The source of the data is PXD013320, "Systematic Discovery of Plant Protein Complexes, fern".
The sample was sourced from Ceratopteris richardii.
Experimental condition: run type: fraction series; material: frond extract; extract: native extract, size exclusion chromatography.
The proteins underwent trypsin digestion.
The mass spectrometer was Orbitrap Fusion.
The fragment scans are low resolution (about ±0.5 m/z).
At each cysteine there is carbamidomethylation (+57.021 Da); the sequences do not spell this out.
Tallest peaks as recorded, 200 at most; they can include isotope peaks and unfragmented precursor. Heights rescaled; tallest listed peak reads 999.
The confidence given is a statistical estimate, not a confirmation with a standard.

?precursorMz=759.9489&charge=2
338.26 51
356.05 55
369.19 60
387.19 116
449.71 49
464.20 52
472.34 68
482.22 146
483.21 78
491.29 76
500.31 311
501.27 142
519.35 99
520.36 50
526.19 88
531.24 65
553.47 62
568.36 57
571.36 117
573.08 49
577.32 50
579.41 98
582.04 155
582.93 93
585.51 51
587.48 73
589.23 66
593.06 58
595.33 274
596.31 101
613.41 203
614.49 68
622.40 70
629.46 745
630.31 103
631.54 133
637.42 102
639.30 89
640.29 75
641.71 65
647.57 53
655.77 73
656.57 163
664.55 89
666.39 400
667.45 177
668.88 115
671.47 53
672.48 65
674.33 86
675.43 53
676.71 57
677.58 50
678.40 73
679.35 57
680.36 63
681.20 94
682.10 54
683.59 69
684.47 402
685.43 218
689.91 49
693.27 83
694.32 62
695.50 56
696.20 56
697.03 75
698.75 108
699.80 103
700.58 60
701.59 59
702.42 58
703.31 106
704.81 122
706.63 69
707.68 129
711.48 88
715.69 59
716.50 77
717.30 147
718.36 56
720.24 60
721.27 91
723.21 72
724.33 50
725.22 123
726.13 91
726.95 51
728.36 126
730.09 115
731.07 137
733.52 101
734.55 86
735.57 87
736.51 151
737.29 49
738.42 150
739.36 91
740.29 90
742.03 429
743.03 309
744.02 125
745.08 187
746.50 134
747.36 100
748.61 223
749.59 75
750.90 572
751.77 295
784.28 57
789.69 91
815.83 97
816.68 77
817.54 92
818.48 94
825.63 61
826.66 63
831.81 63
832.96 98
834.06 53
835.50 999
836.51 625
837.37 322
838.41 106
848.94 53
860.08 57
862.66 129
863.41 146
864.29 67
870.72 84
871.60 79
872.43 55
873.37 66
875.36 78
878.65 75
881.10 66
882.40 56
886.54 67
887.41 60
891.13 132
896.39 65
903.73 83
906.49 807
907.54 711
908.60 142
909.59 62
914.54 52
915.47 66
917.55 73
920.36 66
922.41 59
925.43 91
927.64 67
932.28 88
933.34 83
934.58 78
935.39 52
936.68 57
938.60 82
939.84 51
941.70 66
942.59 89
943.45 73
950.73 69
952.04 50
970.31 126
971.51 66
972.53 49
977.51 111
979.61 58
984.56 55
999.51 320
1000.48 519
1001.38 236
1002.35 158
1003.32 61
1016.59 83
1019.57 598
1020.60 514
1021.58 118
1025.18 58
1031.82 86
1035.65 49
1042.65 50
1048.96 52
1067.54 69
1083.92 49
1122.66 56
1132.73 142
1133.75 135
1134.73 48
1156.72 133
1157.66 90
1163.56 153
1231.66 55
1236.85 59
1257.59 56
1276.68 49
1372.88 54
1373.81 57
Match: GTVEIIAPVELIHK
Estimated probability: 99%
Mods: none; Mass error: +1.0 ppm; Backbone bonds with an ion: 9 of 13; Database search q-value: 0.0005; Neutral mass: 1517.883 Da; Order taken from the database: G1-V3, E10-L11, I12-H13
What each peak is: [(639.30, "y5"), (738.42, "y6"), (835.50, "y7"), (906.49, "y8"), (1019.57, "y9"), (1132.73, "y10"), (631.54, "y11++"), (387.19, "b4"), (500.31, "b5"), (613.41, "b6"), (684.47, "b7"), (1122.66, "b11"), (1372.88, "b13"), (817.54, "y7-H2O"), (818.48, "y7-NH3"), (369.19, "b4-H2O"), (482.22, "b5-H2O"), (595.33, "b6-H2O"), (666.39, "b7-H2O"), (472.34, "a5"), (750.90, "p-H2O++"), (501.27, "b5 isotope"), (596.31, "b6-H2O isotope"), (614.49, "b6 isotope"), (667.45, "b7-H2O isotope"), (685.43, "b7 isotope"), (739.36, "y6 isotope"), (836.51, "y7 isotope"), (1373.81, "b13 isotope")]